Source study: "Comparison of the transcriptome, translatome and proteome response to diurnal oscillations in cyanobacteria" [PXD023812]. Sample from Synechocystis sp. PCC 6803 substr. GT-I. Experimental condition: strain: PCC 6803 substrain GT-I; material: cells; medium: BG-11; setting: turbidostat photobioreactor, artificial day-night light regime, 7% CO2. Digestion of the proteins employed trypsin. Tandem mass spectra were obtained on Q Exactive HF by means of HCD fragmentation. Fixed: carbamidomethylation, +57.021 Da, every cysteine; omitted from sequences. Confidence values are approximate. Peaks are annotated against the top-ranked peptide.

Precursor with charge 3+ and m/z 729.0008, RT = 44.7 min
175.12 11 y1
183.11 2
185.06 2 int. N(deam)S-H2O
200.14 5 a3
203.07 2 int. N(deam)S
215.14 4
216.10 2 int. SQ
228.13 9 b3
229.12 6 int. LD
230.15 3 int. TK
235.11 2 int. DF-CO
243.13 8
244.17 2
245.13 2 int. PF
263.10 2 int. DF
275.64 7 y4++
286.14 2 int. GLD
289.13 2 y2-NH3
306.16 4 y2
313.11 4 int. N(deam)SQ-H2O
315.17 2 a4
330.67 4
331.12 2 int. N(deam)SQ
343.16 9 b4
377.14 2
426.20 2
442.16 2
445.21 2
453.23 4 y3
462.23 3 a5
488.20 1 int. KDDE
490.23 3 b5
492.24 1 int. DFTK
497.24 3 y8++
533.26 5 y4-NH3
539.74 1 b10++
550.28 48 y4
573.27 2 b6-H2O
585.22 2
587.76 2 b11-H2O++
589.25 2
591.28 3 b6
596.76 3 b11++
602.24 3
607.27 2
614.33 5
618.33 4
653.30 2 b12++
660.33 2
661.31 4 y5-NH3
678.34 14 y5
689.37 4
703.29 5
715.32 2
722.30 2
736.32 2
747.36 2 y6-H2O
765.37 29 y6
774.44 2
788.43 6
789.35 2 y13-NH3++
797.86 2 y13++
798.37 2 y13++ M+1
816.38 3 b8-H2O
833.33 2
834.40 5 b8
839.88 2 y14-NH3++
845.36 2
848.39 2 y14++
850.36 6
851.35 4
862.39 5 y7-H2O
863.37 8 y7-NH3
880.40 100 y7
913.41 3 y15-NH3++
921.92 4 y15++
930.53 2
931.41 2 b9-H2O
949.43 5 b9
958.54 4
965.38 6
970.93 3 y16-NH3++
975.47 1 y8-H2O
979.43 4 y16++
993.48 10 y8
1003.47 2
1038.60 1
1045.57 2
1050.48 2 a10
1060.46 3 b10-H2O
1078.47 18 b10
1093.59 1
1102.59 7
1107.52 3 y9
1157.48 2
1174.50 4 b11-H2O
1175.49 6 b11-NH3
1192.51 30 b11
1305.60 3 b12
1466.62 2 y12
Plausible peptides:
  GGLDFTKDDENIN(deam)SQPFMR: 0.99
Modifications: deamidation on N13; Precursor mass error: +0.6 ppm; Share of listed intensity explained: 80%; Bonds covered: 16 of 18; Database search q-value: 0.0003; Taxon: Synechocystis sp.; Measured neutral mass: 2183.981 Da